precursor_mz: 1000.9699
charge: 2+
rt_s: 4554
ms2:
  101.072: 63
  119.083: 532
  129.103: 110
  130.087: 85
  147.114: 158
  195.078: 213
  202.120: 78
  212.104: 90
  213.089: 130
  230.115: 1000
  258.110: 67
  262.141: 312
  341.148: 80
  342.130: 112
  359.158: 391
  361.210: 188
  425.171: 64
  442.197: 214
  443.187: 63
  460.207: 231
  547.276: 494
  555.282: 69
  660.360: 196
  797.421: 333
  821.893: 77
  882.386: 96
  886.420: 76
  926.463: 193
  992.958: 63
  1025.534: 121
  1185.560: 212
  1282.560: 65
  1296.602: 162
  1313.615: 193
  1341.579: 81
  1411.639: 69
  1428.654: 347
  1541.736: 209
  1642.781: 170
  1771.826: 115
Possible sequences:
- TQETLDQC[Carbamidomethyl]VEHIGEVDK	99%
Theoretical neutral mass: 1999.9157 Da
Backbone bonds with an ion: 14 of 16
Protein: Succinate dehydrogenase [ubiquinone] flavoprotein subunit, mitochondrial (SDH12, Q5A1E8)
Species: Candida albicans
Neutral mass: 1999.925 Da
Residues the ladder does not order: T1-Q2, G13-E14
Explained peaks: 101.072: imm(Q), 129.103: y1-H2O, 130.087: y1-NH3, 147.114: y1, 202.120: a2, 212.104: b2-H2O, 213.089: b2-NH3, 230.115: b2, 258.110: internal QE, 262.141: y2, 341.148: b3-H2O, 342.130: b3-NH3, 359.158: b3, 361.210: y3, 442.197: b4-H2O, 460.207: b4, 547.276: y5, 555.282: b5-H2O, 660.360: y6, 797.421: y7, 821.893: y14++, 886.420: y15++, 926.463: y8, 1025.534: y9, 1185.560: y10, 1296.602: y11-NH3, 1313.615: y11, 1341.579: b11, 1428.654: y12, 1541.736: y13, 1642.781: y14, 1771.826: y15

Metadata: The biological source of the sample is Candida albicans. Sample details: material: isolated mitochondria; extract: FASP trypsin digest. Peptides were generated by digestion with trypsin. The fragmentation method was HCD, and the measurements were made on LTQ Orbitrap Elite.